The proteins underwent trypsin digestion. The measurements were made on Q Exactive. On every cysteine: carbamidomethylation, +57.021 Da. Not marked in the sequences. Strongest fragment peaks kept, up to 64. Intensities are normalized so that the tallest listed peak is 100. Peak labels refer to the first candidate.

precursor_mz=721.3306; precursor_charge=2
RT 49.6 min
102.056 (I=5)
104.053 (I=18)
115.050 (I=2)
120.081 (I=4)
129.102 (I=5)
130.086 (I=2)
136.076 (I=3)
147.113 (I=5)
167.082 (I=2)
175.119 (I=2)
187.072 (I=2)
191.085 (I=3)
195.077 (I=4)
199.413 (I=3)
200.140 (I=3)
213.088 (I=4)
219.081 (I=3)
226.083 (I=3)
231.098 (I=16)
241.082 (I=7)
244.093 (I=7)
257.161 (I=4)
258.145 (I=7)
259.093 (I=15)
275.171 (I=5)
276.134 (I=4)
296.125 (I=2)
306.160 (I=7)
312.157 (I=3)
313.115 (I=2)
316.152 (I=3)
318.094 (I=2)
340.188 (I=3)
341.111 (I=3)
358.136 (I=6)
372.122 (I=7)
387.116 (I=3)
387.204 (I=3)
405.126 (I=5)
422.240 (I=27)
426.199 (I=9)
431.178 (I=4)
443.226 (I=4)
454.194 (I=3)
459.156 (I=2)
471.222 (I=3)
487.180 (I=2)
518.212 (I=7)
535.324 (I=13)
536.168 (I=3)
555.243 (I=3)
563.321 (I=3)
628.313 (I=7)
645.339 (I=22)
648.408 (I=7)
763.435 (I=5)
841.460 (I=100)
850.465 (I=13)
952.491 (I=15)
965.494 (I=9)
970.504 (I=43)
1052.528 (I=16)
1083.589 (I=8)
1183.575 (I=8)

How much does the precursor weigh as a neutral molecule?
Applying (m/z − 1.00728) × 2 yields 1440.647 Da.

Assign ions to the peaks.
147.113 [y1 +K]; 275.171 [y2 +Q]; 422.240 [y3 +F]; 535.324 [y4 +I]; 648.408 [y5 +I]; 763.435 [y6 +D]; 850.465 [y7 +S]; 965.494 [y8 +D]; 1052.528 [y9 +S]; 1183.575 [y10 +M]; 259.093 [b2 +EE]; 129.102 [y1-H2O]; 130.086 [y1-NH3]; 257.161 [y2-H2O]; 258.145 [y2-NH3]; 241.082 [b2-H2O]; 372.122 [b3-H2O]; 459.156 [b4-H2O]; 102.056 [a1]; 231.098 [a2]; 316.152 [internal SDI]; 318.094 [internal DSD]; 405.126 [internal SDSD]; 431.178 [internal DSDI]; 104.053 [imm(M)]; 120.081 [imm(F)]

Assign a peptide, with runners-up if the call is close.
{"EEMSDSDIIFQK": "very strong, 99%"}
Likely interfering peptide: GGENIEPVPIEMR, 2+, precursor 720.86. Ions: 115.050 [b2]; 175.119 [y1]; 244.093 [b3]; 306.160 [y2]; 358.136 [b4]; 471.222 [b5]; 645.339 [y5]; 841.460 [y7]; 970.504 [y8]; 1083.589 [y9]